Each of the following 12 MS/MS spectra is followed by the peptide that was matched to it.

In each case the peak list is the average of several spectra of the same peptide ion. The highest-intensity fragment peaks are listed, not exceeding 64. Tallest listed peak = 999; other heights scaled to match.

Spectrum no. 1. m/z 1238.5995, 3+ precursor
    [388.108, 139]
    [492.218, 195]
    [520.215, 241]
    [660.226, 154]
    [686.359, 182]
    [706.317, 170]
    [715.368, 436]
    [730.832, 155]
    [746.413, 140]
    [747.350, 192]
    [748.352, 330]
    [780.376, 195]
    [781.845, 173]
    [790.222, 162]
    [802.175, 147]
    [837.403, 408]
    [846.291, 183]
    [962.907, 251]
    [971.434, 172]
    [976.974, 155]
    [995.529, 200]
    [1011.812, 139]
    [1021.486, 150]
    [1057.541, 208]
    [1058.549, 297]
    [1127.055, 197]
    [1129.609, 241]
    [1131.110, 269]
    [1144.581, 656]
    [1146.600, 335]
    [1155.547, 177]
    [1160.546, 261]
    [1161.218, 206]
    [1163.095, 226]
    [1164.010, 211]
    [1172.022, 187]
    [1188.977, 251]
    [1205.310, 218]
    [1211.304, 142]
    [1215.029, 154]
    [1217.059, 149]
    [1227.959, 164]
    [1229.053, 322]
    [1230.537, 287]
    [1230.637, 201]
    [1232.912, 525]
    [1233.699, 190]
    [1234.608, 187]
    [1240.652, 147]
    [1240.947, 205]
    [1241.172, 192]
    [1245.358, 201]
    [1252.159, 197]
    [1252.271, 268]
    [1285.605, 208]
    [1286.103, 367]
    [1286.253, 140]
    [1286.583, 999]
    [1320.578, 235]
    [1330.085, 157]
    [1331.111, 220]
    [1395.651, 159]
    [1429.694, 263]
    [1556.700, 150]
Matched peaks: b5 = 492.22; y13^2+ = 686.36; y15^2+ = 780.38; y16^2+ = 837.40; b17-NH3^2+ = 962.91; b17^2+ = 971.43; y10 = 1057.54; y11 = 1144.58; y22-NH3^2+ = 1160.55; b21^2+ = 1172.02; b22^2+ = 1229.05; precursor-NH3^3+ = 1232.91; y12-NH3 = 1240.65; b23^2+ = 1285.61; b23^2+ isotope = 1286.10; b23^2+ 2nd isotope = 1286.58; b24-NH3^2+ = 1320.58; b29^2+ = 1556.70
Best match: AYAADVNLFFQHFAQSMVNMGNISPLTGSQGEIR (0.90)
PTMs: none | Elemental formula: C164H249N45O50S2 | Theoretical neutral mass: 3712.7766 Da

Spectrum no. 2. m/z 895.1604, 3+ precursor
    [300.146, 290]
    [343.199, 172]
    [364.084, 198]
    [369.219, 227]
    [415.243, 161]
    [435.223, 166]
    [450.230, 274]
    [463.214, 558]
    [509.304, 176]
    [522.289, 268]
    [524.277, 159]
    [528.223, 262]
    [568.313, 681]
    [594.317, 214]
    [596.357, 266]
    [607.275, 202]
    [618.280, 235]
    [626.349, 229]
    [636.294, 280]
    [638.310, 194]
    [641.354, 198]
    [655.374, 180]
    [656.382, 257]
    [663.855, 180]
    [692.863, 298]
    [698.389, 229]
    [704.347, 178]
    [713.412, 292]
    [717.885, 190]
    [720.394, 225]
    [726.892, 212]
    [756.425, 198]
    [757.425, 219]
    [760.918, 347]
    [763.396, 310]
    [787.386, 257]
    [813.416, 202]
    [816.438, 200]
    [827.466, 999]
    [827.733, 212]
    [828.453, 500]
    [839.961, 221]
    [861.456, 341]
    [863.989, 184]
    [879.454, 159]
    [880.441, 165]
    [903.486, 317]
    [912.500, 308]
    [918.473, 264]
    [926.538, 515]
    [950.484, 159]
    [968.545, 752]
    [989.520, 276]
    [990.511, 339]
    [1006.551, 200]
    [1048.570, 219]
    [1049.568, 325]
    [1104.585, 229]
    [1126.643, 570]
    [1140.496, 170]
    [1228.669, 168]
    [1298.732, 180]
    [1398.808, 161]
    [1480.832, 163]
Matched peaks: b3 = 300.15; y3 = 343.20; a4 = 435.22; b4 = 463.21; y13-NH3^2+ = 641.35; y6 = 655.37; y14^2+ = 698.39; y15-H2O^2+ = 717.89; y15^2+ = 726.89; y7 = 756.43; y8 = 827.47; y25^3+ = 828.45; b8 = 861.46; y19-NH3^2+ = 903.49; b9 = 918.47; y9 = 926.54; y20^2+ = 968.55; b10 = 989.52; b10 isotope = 990.51; y11 = 1126.64; y13 = 1298.73
Best match: AEVYATLLGALQ(deam)GPATSLVATLQAPAR (0.99)
PTMs: deamidation on Q12 | Elemental formula: C120H199N31O38 | Theoretical neutral mass: 2682.4592 Da

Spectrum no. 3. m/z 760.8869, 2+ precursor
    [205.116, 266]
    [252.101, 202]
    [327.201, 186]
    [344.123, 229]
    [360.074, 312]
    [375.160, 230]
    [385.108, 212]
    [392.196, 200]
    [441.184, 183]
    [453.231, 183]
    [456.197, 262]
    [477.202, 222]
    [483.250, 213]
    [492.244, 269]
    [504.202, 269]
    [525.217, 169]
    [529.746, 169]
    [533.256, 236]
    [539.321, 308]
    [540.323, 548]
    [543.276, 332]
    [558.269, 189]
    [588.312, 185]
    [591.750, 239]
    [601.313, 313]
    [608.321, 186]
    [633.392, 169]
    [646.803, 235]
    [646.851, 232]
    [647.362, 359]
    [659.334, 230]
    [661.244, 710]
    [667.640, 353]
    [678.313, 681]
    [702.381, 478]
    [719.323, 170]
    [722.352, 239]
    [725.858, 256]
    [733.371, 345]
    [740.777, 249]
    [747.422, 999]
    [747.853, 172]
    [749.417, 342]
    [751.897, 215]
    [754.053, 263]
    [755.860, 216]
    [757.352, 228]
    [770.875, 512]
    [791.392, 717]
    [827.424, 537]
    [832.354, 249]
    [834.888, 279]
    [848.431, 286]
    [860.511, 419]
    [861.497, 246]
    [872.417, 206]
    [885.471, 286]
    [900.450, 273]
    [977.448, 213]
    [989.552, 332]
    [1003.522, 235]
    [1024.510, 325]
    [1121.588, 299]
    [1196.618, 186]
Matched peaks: y5 = 633.39; b6 = 661.24; y7 = 747.42; precursor-H2O^2+ = 751.90; y8 = 860.51; y9 = 989.55
Best match: AAEEMEIGGYLIPK (0.90)
PTMs: none | Elemental formula: C68H109N15O22S | Theoretical neutral mass: 1519.7592 Da

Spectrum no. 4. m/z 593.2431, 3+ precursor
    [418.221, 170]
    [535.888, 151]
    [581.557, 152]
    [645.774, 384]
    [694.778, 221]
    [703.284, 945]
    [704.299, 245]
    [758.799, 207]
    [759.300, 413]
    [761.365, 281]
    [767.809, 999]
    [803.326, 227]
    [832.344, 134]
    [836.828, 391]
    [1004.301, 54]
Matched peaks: y4 = 418.22; y15^3+ = 535.89; y12^2+ = 645.77; y13-NH3^2+ = 694.78; y13^2+ = 703.28; y14-H2O^2+ = 758.80; y14-NH3^2+ = 759.30; y7 = 761.37; y14^2+ = 767.81; y15^2+ = 803.33
Best match: DGAEDGGHYDDDLPSSK (0.90)
PTMs: none | Elemental formula: C72H104N20O33 | Theoretical neutral mass: 1776.7075 Da

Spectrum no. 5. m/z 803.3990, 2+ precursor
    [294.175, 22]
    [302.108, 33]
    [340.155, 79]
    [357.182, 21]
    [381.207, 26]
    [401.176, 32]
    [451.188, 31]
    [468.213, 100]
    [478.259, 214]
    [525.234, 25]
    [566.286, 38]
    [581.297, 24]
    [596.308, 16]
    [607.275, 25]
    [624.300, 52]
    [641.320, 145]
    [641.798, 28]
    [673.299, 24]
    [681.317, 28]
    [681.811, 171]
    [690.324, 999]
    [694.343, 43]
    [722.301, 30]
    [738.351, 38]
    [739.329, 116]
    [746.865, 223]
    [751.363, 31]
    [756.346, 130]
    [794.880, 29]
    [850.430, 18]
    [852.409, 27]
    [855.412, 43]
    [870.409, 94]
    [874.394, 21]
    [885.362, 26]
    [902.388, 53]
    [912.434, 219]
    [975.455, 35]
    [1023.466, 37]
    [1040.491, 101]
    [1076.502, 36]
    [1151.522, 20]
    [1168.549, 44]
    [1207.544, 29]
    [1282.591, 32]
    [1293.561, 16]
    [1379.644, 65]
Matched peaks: y2 = 294.18; internal PNQ = 340.16; y3 = 381.21; internal PNQQ = 468.21; y4 = 478.26; internal PNQQG = 525.23; b5 = 566.29; y5-NH3 = 624.30; y5 = 641.32; y11^2+ = 641.80; y12-H2O^2+ = 681.32; y12-NH3^2+ = 681.81; y12^2+ = 690.32; b6 = 694.34; y13^2+ = 746.87; b7 = 751.36; y6 = 756.35; precursor-NH3^2+ = 794.88; b8 = 850.43; y7 = 855.41; y8 = 912.43; y9-NH3 = 1023.47; y9 = 1040.49; y10-NH3 = 1151.52; y10 = 1168.55; y11 = 1282.59; y12 = 1379.64
Best match: (ac)-ALPNQQGVDYPSFK (0.99)
PTMs: acetylation on the N-terminus | Elemental formula: C73H108N18O23 | Theoretical neutral mass: 1604.7835 Da

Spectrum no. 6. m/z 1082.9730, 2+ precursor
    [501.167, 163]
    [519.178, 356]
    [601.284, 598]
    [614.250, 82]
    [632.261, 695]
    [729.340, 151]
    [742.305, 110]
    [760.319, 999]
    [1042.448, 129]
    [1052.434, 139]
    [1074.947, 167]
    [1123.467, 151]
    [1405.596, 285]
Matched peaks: b5-H2O = 501.17; b5 = 519.18; y5 = 601.28; b6-H2O = 614.25; b6 = 632.26; y6 = 729.34; b7-H2O = 742.31; b7 = 760.32; b10 = 1042.45; y8 = 1052.43; y9 = 1123.47; y12 = 1405.60
Best match: ADC(cam)TAIQPGQAC(cam)YQPDDVR (0.90)
PTMs: carbamidomethylation on C3 and carbamidomethylation on C12 | Elemental formula: C88H137N27O33S2 | Theoretical neutral mass: 2163.9314 Da

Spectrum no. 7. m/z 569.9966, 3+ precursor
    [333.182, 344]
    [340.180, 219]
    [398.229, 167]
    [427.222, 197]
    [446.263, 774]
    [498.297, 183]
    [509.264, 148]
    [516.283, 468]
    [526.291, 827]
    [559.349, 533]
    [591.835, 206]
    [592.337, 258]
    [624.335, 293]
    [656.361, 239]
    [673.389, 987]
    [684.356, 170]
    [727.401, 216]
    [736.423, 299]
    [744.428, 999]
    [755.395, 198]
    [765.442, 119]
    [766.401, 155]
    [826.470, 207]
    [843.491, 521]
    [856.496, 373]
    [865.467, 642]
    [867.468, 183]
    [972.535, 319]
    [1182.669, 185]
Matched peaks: y3 = 333.18; internal PLE = 340.18; internal VANL = 398.23; b4 = 427.22; y4 = 446.26; a5 = 498.30; b5-NH3 = 509.26; b5 = 526.29; y5 = 559.35; y11^2+ = 591.84; y11^2+ isotope = 592.34; internal PLEVAN = 624.34; y6-NH3 = 656.36; y6 = 673.39; y7-NH3 = 727.40; b7 = 736.42; y7 = 744.43; y8-NH3 = 826.47; y8 = 843.49; b8 = 865.47; y9 = 972.54; y11 = 1182.67
Best match: AQVQVPLEVANLLASR (0.99)
PTMs: none | Elemental formula: C75H130N22O23 | Theoretical neutral mass: 1706.9679 Da

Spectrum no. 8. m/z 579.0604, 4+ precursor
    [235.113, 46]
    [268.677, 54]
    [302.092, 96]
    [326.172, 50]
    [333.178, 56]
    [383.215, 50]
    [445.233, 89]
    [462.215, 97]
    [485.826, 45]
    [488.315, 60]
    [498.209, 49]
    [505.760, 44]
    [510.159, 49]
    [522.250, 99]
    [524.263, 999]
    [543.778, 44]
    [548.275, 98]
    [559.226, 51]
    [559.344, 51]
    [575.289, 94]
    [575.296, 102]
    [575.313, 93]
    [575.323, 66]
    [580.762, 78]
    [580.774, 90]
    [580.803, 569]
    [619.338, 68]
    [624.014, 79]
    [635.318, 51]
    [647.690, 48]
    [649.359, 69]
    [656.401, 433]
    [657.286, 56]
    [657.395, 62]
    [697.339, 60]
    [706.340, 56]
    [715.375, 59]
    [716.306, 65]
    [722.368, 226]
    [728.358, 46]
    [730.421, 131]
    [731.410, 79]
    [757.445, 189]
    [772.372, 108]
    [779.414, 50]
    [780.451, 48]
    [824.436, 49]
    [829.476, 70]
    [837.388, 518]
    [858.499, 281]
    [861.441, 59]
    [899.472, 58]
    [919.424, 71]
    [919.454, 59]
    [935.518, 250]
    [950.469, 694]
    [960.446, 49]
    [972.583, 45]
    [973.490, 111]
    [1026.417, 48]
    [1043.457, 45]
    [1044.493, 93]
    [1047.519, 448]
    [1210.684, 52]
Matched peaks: internal GED = 302.09; y4 = 488.32; internal PDVVH = 548.28; y5 = 559.34; y17^3+ = 624.01; y18^3+ = 647.69; y6 = 656.40; y6 isotope = 657.40; b14^2+ = 728.36; y13^2+ = 730.42; y7 = 757.45; y15^2+ = 829.48; y8 = 858.50; y17^2+ = 935.52
Best match: AGEDAPDVVHLTHLTTPASLLR (0.90)
PTMs: none | Elemental formula: C101H165N29O33 | Theoretical neutral mass: 2312.2125 Da

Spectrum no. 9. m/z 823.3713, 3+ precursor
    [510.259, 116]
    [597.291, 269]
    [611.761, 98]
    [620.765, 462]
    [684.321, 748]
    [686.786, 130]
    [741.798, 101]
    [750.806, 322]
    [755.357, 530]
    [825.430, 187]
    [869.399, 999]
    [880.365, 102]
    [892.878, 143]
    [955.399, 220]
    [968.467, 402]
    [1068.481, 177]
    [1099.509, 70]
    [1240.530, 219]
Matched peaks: y4 = 510.26; y5 = 597.29; b13-H2O^2+ = 611.76; b13^2+ = 620.77; y6 = 684.32; b15-H2O^2+ = 741.80; b15^2+ = 750.81; y7 = 755.36; y8 = 869.40; b18^2+ = 892.88; b10 = 955.40; y9 = 968.47; b11 = 1068.48; b13 = 1240.53
Best match: AVSATGHDSELGDMEVNASSTAYR (0.90)
PTMs: none | Elemental formula: C100H158N30O41S | Theoretical neutral mass: 2467.0921 Da

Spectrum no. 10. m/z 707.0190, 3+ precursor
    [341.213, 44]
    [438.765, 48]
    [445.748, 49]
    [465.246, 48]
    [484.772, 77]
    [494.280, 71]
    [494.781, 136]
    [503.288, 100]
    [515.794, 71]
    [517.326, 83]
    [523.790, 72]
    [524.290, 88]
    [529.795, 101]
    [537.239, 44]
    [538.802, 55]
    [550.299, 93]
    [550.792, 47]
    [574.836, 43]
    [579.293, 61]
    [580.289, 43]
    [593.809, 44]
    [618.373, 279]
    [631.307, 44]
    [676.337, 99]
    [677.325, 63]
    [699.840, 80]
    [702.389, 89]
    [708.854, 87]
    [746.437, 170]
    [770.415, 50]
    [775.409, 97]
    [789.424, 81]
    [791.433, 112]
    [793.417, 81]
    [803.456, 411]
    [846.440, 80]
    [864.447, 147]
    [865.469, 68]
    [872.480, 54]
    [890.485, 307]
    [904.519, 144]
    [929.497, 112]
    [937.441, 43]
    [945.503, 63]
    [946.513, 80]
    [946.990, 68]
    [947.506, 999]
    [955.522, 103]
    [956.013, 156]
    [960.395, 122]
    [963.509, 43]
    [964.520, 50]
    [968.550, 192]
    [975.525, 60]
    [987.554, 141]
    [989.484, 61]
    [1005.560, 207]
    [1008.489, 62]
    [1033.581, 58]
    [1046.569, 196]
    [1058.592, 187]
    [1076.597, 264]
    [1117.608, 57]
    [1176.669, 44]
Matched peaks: y10^2+ = 523.79; y10^2+ isotope = 524.29; b10^2+ = 537.24; y6 = 676.34; y7 = 789.42; y16^2+ = 865.47; y17^2+ = 945.50; b9 = 960.40; y9 = 975.53; y10 = 1046.57
Best match: AASC(cam)ARPDMLASVLSHYAAK (0.90)
PTMs: carbamidomethylation on C4 | Elemental formula: C90H147N27O28S2 | Theoretical neutral mass: 2118.0350 Da

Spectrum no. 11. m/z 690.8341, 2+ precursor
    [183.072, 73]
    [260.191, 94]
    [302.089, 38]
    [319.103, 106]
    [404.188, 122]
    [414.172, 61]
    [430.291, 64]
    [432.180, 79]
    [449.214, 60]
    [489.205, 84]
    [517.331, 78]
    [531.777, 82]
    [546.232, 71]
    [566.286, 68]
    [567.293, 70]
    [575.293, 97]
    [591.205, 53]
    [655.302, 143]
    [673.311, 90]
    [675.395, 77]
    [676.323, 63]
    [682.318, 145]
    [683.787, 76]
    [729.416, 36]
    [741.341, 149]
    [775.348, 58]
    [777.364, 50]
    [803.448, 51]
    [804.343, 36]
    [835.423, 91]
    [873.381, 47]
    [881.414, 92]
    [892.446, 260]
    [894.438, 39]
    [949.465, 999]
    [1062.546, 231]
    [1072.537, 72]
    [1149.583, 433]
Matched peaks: y2 = 260.19; b3 = 319.10; a4 = 404.19; b4-H2O = 414.17; y4 = 430.29; b4 = 432.18; b5 = 489.21; y5 = 517.33; y11^2+ = 531.78; b6 = 546.23; y12-H2O^2+ = 566.29; y12^2+ = 575.29; y13^2+ = 655.30; y7 = 675.40; precursor-NH3^2+ = 682.32; y8 = 835.42; y9 = 892.45; y10 = 949.47; y11 = 1062.55; y12 = 1149.58
Best match: AC(cam)SLGGC(cam)SASAVLK (0.99)
PTMs: carbamidomethylation on C2 and carbamidomethylation on C7 | Elemental formula: C55H97N17O20S2 | Theoretical neutral mass: 1379.6537 Da

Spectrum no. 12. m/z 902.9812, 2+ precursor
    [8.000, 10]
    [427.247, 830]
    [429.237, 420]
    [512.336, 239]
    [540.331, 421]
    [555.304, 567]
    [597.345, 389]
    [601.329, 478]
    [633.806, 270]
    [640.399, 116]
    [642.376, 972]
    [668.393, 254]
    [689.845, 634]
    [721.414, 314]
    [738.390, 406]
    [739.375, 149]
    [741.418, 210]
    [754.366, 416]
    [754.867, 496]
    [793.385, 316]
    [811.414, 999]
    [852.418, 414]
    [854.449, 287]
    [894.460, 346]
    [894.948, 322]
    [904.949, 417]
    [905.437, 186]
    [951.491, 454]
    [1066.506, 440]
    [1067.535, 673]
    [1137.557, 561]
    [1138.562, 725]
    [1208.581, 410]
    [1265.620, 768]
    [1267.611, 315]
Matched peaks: b4 = 427.25; y5 = 429.24; a5 = 512.34; b5 = 540.33; b6 = 597.35; y7 = 601.33; a7 = 640.40; b7 = 668.39; y15^2+ = 689.85; b8-H2O = 721.41; y8 = 738.39; y16^2+ = 754.37; y16^2+ isotope = 754.87; y9 = 852.42; b9 = 854.45; precursor-NH3^2+ = 894.46; precursor-NH3^2+ isotope = 894.95; y10 = 951.49; y11 = 1066.51; b11 = 1067.54; y12 = 1137.56; y12 isotope = 1138.56; y13 = 1208.58; y14 = 1265.62
Best match: ALLELGAADVNHTAGPAGK (0.99)
PTMs: none | Elemental formula: C78H129N23O26 | Theoretical neutral mass: 1803.9479 Da

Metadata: In terms of species, the sample is from Zea mays. Fragmentation mode: CID.